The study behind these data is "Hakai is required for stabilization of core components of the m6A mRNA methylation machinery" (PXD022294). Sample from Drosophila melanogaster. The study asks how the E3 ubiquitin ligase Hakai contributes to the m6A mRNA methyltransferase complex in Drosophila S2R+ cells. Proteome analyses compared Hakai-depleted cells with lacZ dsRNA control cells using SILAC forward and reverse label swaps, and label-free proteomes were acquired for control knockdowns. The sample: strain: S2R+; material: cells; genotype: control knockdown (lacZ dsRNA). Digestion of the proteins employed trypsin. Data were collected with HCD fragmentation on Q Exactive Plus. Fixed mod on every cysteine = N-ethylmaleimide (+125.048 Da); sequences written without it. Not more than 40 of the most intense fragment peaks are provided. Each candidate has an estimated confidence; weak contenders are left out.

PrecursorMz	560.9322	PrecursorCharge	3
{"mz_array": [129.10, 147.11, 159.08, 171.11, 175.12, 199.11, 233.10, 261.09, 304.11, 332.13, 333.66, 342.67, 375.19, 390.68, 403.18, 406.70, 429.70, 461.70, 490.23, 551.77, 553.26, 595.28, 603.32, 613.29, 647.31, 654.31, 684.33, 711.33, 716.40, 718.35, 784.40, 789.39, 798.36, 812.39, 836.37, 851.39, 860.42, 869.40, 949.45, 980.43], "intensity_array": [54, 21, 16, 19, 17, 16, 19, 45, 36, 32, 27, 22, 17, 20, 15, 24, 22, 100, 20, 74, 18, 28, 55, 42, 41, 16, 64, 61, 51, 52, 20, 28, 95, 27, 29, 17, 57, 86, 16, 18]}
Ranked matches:
1) GGGKPESAQASGTNYEK (very strong, 99%)
Mass error: -0.2 ppm | Neutral mass: 1679.775 Da
Peak annotations: y1-H2O 129.10, y1 147.11, internal SA 159.08, b8-H2O 2+ 333.66, b8 2+ 342.67, y7-H2O 2+ 390.68, b9 2+ 406.70, y9-H2O 2+ 490.23, y4 553.26, b7-H2O 595.28, b7 613.29, y5 654.31, b8 684.33, y6 711.33, y7 798.36, b9 812.39, y8-H2O 851.39, y8 869.40, y9-NH3 980.43
Probably co-isolated: TSDVIGNEKR, 2+, precursor 559.79. Ions: y1 175.12, b3 304.11, b4 403.18, y5 603.32, y6 716.40